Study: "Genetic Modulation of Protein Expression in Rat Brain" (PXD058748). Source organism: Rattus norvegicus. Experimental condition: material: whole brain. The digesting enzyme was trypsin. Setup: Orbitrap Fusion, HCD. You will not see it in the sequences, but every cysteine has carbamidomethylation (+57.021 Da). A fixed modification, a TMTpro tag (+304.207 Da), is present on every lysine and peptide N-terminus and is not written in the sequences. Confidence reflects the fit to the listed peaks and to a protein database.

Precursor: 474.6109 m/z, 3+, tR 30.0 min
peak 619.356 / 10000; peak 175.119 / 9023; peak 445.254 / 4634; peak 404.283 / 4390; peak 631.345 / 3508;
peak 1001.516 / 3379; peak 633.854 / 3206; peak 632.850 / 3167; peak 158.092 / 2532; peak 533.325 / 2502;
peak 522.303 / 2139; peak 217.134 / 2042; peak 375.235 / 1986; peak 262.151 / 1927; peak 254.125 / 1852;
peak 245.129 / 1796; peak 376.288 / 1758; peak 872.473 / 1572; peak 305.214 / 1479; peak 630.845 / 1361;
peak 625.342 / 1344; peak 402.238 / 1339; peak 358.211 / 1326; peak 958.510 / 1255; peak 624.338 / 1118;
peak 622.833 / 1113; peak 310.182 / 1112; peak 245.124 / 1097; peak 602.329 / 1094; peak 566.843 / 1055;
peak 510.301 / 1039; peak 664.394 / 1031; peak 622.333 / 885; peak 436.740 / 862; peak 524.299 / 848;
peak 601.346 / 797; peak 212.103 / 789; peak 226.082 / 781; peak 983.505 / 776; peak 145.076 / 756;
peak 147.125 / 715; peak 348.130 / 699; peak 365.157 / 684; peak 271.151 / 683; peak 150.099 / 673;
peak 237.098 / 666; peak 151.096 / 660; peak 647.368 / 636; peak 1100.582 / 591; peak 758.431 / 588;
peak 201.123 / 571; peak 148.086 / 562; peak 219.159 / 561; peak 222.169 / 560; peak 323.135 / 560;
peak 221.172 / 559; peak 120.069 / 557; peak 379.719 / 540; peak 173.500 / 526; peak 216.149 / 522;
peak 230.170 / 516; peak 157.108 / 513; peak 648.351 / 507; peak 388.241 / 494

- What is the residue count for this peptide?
  9 residues in total.

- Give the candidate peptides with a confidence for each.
    VENRPFLSR [99%]

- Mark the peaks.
  157.108  y1-18
158.092  y1-17
175.119  y1
201.123  internal-LS
217.134  internal-PF-28
245.124  y2-17
245.129  internal-PF
262.151  y2
271.151  internal-NR
305.214  whole tag
310.182  y5^2
358.211  y3-17
375.235  y3
376.288  a1
379.719  y6-17^2
402.238  b4^2
404.283  b1
436.740  y7-17^2
445.254  y7^2
522.303  y4
524.299  b6^2
533.325  b2
601.346  y5-18
602.329  y5-17
619.356  y5
647.368  b3
758.431  y6-17
872.473  y7-17
1001.516  y8-17

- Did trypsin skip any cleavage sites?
  Missed cleavages: none.

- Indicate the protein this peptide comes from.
  Neurotrimin (Ntm, Q62718), residues 271 to 279.

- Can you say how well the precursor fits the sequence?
  Theoretical m/z 474.6110; mass error -0.2 ppm.

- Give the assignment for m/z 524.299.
  m/z 524.299 is labelled b6^2, which refers to the first 6 residues (VENRPF), charge 2+.